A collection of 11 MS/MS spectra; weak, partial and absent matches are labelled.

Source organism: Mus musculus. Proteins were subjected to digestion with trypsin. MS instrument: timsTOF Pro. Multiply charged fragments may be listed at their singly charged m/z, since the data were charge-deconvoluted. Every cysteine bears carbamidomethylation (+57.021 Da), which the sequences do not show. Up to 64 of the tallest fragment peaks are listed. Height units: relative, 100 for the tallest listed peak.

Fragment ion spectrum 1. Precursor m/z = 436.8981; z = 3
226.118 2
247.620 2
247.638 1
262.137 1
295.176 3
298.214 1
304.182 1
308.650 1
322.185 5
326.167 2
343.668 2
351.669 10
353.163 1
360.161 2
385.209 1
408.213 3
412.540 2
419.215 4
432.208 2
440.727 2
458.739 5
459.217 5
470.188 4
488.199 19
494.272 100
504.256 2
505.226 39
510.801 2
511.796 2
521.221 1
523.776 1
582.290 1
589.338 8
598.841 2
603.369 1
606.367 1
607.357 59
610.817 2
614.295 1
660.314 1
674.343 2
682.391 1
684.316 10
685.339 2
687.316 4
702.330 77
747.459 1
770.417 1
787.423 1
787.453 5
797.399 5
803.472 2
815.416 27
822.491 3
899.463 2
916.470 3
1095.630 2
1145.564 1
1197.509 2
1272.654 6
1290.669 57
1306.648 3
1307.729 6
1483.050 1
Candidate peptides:
1. KDDEK[hydroxyisobutyryl]LTAFR: high
Modified residues: hydroxyisobutyrylation on K5
Matched intensity: 64%
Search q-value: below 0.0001
Organism: Mus musculus
Peak labels:
322.185: y2
494.272: y4
247.638: y4++
607.357: y5
304.182: y5++
488.199: b4
702.330: b5
351.669: b5++
815.416: b6
408.213: b6++
916.470: b7
458.739: b7++
295.176: y5-H2O++
803.472: y6-H2O
582.290: y9-NH3++
226.118: b2-H2O
470.188: b4-H2O
684.316: b5-H2O
797.399: b6-H2O
787.423: a6

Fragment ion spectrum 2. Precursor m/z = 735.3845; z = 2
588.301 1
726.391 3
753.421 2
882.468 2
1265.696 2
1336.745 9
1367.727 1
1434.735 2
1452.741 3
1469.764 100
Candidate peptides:
1. GSTK[hydroxyisobutyryl]QEQDLLHK: very low
Peak labels:
753.421: y6
882.468: y7
588.301: b5
726.391: precursor-H2O++
1469.764: precursor

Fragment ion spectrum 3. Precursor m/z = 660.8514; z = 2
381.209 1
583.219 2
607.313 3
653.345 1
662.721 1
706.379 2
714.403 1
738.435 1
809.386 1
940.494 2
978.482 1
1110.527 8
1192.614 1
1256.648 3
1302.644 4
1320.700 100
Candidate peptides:
1. KK[hydroxyisobutyryl]EEIPEFSK: very low
2. K[hydroxyisobutyryl]KEEIPEFSK: very low
The peaks do not settle the modification site.
Peak labels (first sequence):
381.209: y3
607.313: y5
978.482: y8
1192.614: y9
714.403: b5
940.494: b7
1320.700: precursor

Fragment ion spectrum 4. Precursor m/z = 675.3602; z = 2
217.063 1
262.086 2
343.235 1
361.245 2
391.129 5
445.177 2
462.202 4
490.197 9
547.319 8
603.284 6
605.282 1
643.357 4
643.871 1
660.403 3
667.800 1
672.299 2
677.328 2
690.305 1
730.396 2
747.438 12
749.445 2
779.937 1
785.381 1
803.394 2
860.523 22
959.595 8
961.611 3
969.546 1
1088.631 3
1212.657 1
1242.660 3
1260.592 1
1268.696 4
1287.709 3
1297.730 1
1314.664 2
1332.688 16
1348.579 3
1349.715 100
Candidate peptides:
1. M[Oxidation]NEVISLWK[hydroxyisobutyryl]K: high
Modified residues: oxidation on M1 and hydroxyisobutyrylation on K9
Matched intensity: 79%
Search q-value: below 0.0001
Organism: Mus musculus
Peak labels:
361.245: y2
547.319: y3
660.403: y4
747.438: y5
860.523: y6
959.595: y7
1088.631: y8
262.086: b2
391.129: b3
490.197: b4
603.284: b5
690.305: b6
803.394: b7
343.235: y2-H2O
672.299: b6-H2O
785.381: b7-H2O
462.202: a4
643.357: precursor-CH4SO++
1349.715: precursor

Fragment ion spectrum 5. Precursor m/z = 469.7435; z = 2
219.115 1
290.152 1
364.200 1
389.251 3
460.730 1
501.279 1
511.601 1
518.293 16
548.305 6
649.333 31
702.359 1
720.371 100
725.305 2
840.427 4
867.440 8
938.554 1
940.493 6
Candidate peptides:
1. AFAMEK[hydroxyisobutyryl]R: high
Modified residues: hydroxyisobutyrylation on K6
Matched intensity: 87%
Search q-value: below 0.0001
Organism: Mus musculus
Peak labels:
389.251: y2
518.293: y3
649.333: y4
720.371: y5
867.440: y6
219.115: b2
290.152: b3
702.359: y5-H2O

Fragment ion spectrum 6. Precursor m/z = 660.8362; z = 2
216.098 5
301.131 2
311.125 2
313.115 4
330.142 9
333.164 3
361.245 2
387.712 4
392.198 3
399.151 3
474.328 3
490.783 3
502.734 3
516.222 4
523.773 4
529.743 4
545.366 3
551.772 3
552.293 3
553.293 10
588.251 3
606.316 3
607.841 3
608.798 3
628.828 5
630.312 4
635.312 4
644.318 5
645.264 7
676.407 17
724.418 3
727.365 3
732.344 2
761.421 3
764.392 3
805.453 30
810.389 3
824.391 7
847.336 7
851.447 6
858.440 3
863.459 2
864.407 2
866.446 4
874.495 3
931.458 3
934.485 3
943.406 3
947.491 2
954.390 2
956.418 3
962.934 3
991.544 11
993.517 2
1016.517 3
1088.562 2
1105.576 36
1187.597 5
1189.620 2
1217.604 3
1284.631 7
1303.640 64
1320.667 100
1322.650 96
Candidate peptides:
1. SQNWEMAIK[hydroxyisobutyryl]K: moderate
2. SQNWEMAIKK[hydroxyisobutyryl]: very low
The peaks do not settle the modification site.
Organism: Mus musculus
Peak labels (first sequence):
361.245: y2
474.328: y3
545.366: y4
676.407: y5
805.453: y6
1105.576: y8
553.293: y8++
216.098: b2
330.142: b3
516.222: b4
645.264: b5
847.336: b7
313.115: b3-NH3
943.406: b8-NH3
1320.667: precursor

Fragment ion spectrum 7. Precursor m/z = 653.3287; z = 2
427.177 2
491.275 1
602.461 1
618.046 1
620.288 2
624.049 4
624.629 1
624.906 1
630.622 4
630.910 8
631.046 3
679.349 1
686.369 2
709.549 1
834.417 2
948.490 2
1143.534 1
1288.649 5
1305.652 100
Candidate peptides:
1. TGEALK[hydroxyisobutyryl]TEENK: low
Peak labels:
620.288: y5
834.417: y6
686.369: b6
1305.652: precursor

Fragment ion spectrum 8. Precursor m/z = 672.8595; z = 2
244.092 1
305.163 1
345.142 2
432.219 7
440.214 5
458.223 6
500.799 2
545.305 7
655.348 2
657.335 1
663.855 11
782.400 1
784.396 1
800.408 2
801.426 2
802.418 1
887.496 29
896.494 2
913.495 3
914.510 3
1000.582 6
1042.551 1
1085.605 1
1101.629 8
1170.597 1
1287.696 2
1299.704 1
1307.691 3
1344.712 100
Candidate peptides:
1. GGETIK[hydroxyisobutyryl]QLQER: high
Modified residues: hydroxyisobutyrylation on K6
Matched intensity: 92%
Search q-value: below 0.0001
Peak labels:
432.219: y3
545.305: y4
887.496: y6
1000.582: y7
500.799: y7++
1101.629: y8
1287.696: y10
244.092: b3
345.142: b4
458.223: b5
800.408: b7
913.495: b8
1170.597: b10
655.348: y5-H2O
440.214: b5-H2O
782.400: b7-H2O
663.855: precursor-H2O++
1344.712: precursor

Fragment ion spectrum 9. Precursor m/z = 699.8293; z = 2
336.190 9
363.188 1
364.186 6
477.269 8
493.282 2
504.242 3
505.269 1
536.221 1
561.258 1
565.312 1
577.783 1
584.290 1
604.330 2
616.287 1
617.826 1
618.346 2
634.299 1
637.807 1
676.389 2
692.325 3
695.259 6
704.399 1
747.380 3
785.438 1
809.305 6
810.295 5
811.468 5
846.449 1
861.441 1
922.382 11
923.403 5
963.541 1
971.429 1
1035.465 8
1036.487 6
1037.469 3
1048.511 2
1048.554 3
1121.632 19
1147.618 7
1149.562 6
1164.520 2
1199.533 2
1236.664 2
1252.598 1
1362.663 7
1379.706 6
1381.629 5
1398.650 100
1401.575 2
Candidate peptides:
1. K[Lactyl]YLLNCDNMR: low
Peak labels:
695.259: y5
809.305: y6
922.382: y7
1035.465: y8
364.186: b2
477.269: b3
704.399: b5
336.190: a2
1398.650: precursor

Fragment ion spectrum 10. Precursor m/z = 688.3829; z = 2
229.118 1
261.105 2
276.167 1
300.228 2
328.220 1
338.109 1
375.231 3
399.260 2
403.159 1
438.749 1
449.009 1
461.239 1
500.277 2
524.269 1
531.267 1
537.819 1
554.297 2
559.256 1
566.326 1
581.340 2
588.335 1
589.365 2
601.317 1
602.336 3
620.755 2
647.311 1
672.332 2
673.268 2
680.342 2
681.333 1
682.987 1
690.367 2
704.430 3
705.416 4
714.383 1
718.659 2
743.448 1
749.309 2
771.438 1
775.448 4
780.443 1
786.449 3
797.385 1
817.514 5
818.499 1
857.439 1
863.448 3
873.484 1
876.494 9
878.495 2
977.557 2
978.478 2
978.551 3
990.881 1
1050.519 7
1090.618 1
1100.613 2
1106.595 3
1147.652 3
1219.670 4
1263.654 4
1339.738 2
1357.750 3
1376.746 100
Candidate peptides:
1. VEGK[hydroxyisobutyryl]TWLSTIR: low
Peak labels:
589.365: y5
775.448: y6
876.494: y7
438.749: y7++
1090.618: y8
1147.652: y9
229.118: b2
500.277: b4
601.317: b5

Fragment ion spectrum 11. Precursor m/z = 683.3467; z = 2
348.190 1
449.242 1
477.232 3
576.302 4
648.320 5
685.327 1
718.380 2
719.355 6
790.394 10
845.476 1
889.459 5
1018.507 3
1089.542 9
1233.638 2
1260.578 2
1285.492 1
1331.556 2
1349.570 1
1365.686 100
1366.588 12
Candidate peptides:
1. YLAEVAAGDDK[hydroxyisobutyryl]K: high
Modified residues: hydroxyisobutyrylation on K11
Matched intensity: 87%
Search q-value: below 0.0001
Organism: Mus musculus
Peak labels:
648.320: y5
719.355: y6
790.394: y7
889.459: y8
1018.507: y9
1089.542: y10
348.190: b3
477.232: b4
576.302: b5
718.380: b7
449.242: a4
1365.686: precursor